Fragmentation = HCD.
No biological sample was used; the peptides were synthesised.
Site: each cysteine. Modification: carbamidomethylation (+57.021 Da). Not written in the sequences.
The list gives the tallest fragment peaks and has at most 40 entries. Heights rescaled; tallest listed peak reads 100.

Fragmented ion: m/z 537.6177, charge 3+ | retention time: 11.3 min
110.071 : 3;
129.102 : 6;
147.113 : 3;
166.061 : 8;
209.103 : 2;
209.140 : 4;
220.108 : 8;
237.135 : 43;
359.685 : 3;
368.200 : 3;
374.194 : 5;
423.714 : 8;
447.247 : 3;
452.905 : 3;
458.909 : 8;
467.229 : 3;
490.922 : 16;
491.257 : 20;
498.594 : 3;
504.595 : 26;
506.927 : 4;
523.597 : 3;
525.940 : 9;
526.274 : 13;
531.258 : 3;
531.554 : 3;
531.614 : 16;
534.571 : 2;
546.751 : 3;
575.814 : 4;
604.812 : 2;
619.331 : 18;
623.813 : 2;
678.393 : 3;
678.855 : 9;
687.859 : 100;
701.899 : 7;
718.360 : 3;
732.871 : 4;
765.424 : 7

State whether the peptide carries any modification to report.
Nope.

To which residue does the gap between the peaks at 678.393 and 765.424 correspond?
Gap: 87.031 | Match: serine (S) | Residue mass: 87.032

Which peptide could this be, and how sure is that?
VHHSGSIQSFKQQK, confident, 99%

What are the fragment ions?
Imm-H: 110.071
y1-18: 129.102
y1: 147.113
a2: 209.140
b2: 237.135
b7(2+): 359.685
b3: 374.194
b8(2+): 423.714
y7(2+): 447.247
y12(3+): 458.909
b9(2+): 467.229
int QSFK: 491.257
y13(3+): 504.595
precursor-18(3+): 531.614
y10(2+): 575.814
b11(2+): 604.812
y11(2+): 619.331
y5: 678.393
y12-18(2+): 678.855
y12(2+): 687.859
b7: 718.360
b13(2+): 732.871
y6: 765.424